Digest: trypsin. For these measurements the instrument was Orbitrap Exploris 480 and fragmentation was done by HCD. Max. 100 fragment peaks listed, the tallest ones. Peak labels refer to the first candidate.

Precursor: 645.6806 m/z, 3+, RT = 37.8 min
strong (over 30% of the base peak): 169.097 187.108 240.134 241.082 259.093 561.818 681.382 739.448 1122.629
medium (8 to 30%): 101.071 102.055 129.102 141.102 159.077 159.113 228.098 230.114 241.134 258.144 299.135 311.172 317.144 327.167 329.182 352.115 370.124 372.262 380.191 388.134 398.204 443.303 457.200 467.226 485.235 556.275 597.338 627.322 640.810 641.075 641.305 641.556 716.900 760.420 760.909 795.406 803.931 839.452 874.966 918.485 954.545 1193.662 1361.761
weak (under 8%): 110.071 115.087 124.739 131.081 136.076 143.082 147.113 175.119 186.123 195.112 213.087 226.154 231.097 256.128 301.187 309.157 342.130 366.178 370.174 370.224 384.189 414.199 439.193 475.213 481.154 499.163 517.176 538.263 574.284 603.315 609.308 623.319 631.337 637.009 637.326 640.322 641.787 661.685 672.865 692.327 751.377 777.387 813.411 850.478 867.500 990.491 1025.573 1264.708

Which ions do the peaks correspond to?
147.113 [y1]; 372.262 [y3]; 443.303 [y4]; 739.448 [y7]; 370.224 [y7²⁺]; 867.500 [y8]; 954.545 [y9]; 1025.573 [y10]; 1122.629 [y11]; 561.818 [y11²⁺]; 1193.662 [y12]; 597.338 [y12²⁺]; 1264.708 [y13]; 1361.761 [y14]; 681.382 [y14²⁺]; 716.900 [y15²⁺]; 760.420 [y16²⁺]; 803.931 [y17²⁺]; 839.452 [y18²⁺]; 874.966 [y19²⁺]; 918.485 [y20²⁺]; 187.108 [b2]; 258.144 [b3]; 329.182 [b4]; 574.284 [b7]; 813.411 [b10]; 129.102 [y1-H2O]; 850.478 [y8-NH3]; 672.865 [y14-NH3²⁺]; 169.097 [b2-H2O]; 240.134 [b3-H2O]; 311.172 [b4-H2O]; 398.204 [b5-H2O]; 485.235 [b6-H2O]; 556.275 [b7-H2O]; 795.406 [b10-H2O]; 159.113 [a2]; 301.187 [a4]; 115.087 [internal-AA-CO]; 131.081 [internal-SA-CO]; 143.082 [internal-AA]; 159.077 [internal-SA]; 226.154 [internal-PK]; 230.114 [internal-SAA]; 256.128 [internal-SAP]; 317.144 [internal-SAAS]; 327.167 [internal-SAPA]; 384.189 [internal-PASQ]; 101.071 [immonium Q]

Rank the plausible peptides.
VSAASSAPAAPASQPAQAPKK
Est. probability: 99%

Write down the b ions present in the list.
b2, b3, b4, b7 and b10.

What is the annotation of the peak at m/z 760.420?
m/z 760.420: y16²⁺, the last 16 residues (SAPAAPASQPAQAPKK), charge 2+.